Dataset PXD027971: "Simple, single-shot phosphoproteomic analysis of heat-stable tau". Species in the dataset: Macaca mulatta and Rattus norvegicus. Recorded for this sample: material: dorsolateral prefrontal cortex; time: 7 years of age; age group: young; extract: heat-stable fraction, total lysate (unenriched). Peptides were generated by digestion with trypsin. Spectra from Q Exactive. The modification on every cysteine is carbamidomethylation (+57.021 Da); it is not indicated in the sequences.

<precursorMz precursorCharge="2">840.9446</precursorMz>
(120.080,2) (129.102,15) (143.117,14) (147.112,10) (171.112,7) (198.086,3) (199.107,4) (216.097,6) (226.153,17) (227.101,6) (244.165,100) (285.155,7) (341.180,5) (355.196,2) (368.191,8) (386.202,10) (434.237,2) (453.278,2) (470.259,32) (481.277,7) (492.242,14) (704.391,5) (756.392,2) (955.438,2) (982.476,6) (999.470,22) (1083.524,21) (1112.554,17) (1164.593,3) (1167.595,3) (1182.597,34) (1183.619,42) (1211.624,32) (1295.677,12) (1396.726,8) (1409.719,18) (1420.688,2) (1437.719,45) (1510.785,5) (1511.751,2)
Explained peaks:
mz,ion
147.11,y1 +K
244.17,y2 +P
470.26,y4 +PE
982.48,y8
1083.52,y9 +T
1182.60,y10 +V
1295.68,y11 +L
1396.73,y12 +T
171.11,b2 +GI
285.16,b3 +N
386.20,b4 +T
999.47,b9
1112.55,b10 +L
1211.62,b11 +V
1437.72,b13 +PE
129.10,y1-H2O
226.15,y2-H2O
355.20,y3-H2O
1164.59,y10-H2O
368.19,b4-H2O
481.28,b5-H2O
1420.69,b13-NH3
143.12,a2
1409.72,a13
198.09,internal NT-H2O
199.11,internal PE-CO
216.10,internal NT
227.10,internal PE
Ranked matches: {"GINTLVTYDLVPEPK plus a sodium ion in place of a proton (+21.982 Da), site not determined": 0.90}
Source protein: Cytochrome c oxidase subunit 5A, mitochondrial (COX5A, Q53CF8)
Position in protein: 73-87
Observed mass: 1679.875 Da